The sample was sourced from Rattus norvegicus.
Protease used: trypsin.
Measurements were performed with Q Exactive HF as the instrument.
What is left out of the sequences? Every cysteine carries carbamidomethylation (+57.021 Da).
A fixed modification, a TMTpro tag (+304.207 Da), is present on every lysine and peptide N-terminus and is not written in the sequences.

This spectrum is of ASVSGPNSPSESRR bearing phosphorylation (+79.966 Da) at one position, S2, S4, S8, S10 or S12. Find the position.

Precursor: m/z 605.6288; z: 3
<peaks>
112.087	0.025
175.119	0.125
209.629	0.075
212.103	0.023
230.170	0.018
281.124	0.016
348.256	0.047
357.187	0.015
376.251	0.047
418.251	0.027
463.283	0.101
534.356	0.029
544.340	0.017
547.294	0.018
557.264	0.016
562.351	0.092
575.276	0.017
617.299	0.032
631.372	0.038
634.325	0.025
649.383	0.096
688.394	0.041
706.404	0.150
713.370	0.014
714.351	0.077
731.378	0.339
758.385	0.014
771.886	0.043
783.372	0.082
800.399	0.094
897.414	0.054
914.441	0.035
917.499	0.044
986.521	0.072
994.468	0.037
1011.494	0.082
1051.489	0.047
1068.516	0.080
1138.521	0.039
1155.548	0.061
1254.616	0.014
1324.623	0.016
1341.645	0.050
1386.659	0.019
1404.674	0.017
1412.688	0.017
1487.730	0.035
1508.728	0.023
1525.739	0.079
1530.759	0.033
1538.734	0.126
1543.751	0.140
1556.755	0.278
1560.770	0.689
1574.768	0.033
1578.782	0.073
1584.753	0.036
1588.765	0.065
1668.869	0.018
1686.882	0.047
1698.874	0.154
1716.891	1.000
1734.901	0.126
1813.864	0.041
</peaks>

Fits S8, not S10: y5 at 634.325 and y6 at 731.378. It is S8, and not S4, that fits b4 at 649.383, b5 at 706.404 and b7 at 917.499. S8 fits y3++ at 209.629, y3 at 418.251 and y6 at 731.378; the alternative, S12, fails to. The site is S8: ASVSGPNS(ph)PSESRR.

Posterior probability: 0.99
Ions assigned: {"y1": 175.119, "y3": 418.251, "y3++": 209.629, "y4": 547.294, "y5": 634.325, "y6": 731.378, "b1": 376.251, "b2": 463.283, "b3": 562.351, "b4": 649.383, "b5": 706.404, "b7": 917.499, "y5-NH3": 617.299, "y6-H2O": 713.370, "y6-NH3": 714.351, "y6-H2O++": 357.187, "y7-H3PO4": 800.399, "y8-H3PO4": 914.441, "y9-H3PO4": 1011.494, "y10-H3PO4": 1068.516, "y11-H3PO4": 1155.548, "y12-H3PO4": 1254.616, "y13-H3PO4": 1341.645, "b3-H2O": 544.340, "b4-H2O": 631.372, "b5-H2O": 688.394, "b8-H3PO4": 986.521, "a1": 348.256, "a3": 534.356, "int PSESR": 557.264, "Imm-R-NH3": 112.087}